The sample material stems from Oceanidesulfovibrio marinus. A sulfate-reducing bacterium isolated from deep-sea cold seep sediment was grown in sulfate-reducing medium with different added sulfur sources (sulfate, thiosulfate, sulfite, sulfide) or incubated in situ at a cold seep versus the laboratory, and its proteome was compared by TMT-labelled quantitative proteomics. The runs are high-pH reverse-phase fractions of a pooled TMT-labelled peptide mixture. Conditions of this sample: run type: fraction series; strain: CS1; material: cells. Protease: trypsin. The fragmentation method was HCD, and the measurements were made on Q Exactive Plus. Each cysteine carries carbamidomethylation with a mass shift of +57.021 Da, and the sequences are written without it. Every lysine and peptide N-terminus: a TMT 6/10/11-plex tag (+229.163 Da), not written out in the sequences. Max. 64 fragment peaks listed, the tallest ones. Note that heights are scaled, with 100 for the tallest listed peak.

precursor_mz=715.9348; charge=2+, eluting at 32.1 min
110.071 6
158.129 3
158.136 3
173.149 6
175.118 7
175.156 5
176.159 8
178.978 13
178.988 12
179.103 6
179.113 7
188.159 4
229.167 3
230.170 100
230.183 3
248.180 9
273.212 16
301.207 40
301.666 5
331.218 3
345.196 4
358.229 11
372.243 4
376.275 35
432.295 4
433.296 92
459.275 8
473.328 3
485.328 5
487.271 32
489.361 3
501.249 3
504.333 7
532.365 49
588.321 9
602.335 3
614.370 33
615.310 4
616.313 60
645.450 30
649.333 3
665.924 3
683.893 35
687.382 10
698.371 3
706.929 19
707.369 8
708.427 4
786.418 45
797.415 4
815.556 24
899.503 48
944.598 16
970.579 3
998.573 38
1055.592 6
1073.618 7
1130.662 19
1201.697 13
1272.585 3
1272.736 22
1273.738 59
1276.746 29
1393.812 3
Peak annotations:
- intact tag, 230.170
- a1, 273.212
- b1, 301.207
- b2, 358.229
- y1, 376.275
- y2, 433.296
- a3, 459.275
- b3, 487.271
- y3, 532.365
- a4, 588.321
- b4, 616.313
- y4, 645.450
- prec-18(2+), 706.929
- b6, 786.418
- y6, 815.556
- b7, 899.503
- y7, 944.598
- a8, 970.579
- b8, 998.573
- b9, 1055.592
- y9, 1130.662
Candidate sequences:
1. AGEEVALVGK 99%
Mods: only the fixed ones; Theoretical neutral mass: 1429.8546 Da; Precursor mass error: +0.3 ppm; Share of listed intensity explained: 65%; Backbone bonds with an ion: 8 of 9; Neutral mass: 1429.855 Da